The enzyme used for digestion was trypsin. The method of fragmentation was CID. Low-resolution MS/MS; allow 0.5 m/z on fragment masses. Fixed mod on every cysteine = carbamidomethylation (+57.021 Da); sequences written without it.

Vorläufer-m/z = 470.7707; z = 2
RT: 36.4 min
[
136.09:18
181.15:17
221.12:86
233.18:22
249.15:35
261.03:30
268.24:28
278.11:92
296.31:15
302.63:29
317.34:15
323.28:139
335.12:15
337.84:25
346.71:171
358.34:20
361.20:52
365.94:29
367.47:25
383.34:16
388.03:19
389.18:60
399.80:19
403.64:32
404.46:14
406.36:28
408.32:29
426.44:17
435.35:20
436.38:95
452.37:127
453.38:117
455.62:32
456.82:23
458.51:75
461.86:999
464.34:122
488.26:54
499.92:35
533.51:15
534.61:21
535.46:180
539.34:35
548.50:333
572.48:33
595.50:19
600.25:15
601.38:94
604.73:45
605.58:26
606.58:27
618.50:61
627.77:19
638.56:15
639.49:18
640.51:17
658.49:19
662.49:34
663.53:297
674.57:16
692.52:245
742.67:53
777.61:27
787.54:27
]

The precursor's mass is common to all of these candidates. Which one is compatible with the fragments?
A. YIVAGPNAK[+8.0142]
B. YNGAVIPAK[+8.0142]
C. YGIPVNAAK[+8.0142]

B; YNGAVIPAK[+8.0142]. Match counts for b and y ions: 3 for A, 12 for B and 4 for C.

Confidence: 99%
Marked peaks:
268.24  y5^2
278.11  b2
323.28  y3
389.18  b4-NH3
406.36  b4
436.38  y4
461.86  parent-H2O^2
488.26  b5-NH3
535.46  y5
601.38  b6-NH3
606.58  y6
618.50  b6
663.53  y7
777.61  y8